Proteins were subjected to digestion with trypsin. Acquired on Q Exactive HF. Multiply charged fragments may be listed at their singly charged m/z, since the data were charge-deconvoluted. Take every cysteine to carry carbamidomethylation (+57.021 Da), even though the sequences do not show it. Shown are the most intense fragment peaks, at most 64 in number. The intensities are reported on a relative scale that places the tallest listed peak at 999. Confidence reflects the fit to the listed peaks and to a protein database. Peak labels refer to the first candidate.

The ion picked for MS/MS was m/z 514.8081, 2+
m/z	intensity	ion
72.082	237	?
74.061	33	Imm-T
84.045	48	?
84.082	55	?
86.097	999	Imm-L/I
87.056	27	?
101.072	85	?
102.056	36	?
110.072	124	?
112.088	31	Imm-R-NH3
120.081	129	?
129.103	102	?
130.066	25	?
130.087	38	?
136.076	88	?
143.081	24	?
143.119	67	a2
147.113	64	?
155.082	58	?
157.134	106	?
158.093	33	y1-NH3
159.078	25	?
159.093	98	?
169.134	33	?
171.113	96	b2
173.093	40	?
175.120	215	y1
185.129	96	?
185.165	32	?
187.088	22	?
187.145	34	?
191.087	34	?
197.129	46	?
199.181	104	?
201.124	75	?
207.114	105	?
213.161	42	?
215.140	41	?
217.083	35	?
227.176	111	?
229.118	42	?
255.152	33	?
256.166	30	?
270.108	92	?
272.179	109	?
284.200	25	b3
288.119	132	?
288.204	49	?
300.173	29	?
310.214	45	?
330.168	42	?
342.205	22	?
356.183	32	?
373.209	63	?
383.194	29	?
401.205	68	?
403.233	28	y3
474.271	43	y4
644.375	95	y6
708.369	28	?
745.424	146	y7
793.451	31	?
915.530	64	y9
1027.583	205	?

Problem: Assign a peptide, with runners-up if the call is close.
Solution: LGLTGLALDR 0.99

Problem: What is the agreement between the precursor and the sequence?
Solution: Error -0.9 ppm vs. calculated m/z 514.8086.